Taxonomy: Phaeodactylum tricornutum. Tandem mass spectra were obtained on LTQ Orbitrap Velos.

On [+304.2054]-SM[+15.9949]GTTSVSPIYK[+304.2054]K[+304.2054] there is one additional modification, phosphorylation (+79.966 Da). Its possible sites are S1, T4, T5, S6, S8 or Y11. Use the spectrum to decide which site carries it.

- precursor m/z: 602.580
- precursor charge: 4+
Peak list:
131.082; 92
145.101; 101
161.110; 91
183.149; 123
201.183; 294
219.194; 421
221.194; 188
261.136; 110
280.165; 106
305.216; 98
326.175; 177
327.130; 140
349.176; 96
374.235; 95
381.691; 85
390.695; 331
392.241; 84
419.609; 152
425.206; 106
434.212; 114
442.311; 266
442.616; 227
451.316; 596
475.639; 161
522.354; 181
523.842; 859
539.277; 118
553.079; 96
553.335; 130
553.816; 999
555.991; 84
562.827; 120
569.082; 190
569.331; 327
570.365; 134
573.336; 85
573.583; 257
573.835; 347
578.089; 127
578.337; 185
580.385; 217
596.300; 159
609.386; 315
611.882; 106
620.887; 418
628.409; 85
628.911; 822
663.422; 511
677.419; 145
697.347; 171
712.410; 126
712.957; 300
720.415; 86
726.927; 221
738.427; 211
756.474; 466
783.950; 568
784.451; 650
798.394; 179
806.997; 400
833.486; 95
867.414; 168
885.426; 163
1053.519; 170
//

The modified site is S8, giving [+304.2054]-SM[+15.9949]GTTSVS[+79.9663]PIYK[+304.2054]K[+304.2054]. When tested against y_6^2 at 712.410 and b_6 at 885.426, the placement at S8 holds and the placement at S6 does not. Ion(s) y_6^2 at 712.410, b_5 at 798.394 and b_6 at 885.426: match for S8, no match for T5. y_3^2 at 523.842, y_4^2 at 580.385 and y_5^2 at 628.911 will fit S8 but will not fit Y11.

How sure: very strong, 99%
Assigned peaks:
* 451.32 = y_1
* 442.31 = y_2^2
* 523.84 = y_3^2
* 580.39 = y_4^2
* 628.91 = y_5^2
* 419.61 = y_5^3
* 712.41 = y_6^2
* 392.24 = b_1
* 539.28 = b_2
* 596.30 = b_3
* 697.35 = b_4
* 798.39 = b_5
* 885.43 = b_6
* 663.42 = y_6-98^2
* 712.96 = y_7-98^2
* 756.47 = y_8-98^2
* 807.00 = y_9-98^2
* 867.41 = b_6-18
* 1053.52 = b_8-98
* 578.09 = parent-98^4
* 305.22 = tag ion
* 578.34 = parent-98^4 13C